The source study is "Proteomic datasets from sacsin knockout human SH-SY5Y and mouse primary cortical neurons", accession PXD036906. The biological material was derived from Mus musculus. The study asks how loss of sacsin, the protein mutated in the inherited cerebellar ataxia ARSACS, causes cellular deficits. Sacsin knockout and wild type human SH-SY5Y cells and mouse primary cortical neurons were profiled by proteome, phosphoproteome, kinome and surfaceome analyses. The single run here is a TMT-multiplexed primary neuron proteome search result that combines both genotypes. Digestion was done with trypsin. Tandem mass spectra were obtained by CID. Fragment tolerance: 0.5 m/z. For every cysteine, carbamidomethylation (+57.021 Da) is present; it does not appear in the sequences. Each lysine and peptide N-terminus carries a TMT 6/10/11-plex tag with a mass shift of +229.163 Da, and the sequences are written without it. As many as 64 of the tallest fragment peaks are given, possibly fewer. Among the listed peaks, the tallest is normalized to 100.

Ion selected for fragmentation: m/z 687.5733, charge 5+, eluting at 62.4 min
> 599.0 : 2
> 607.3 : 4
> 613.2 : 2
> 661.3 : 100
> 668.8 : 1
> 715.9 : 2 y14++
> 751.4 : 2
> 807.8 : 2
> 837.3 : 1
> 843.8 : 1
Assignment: GAAAQGQTHTVAVQAQALAAQAAVAAHAVQTHR
Confidence: possible, 60%
Next best: none of these, possible, 40%
Measured neutral mass: 3432.830 Da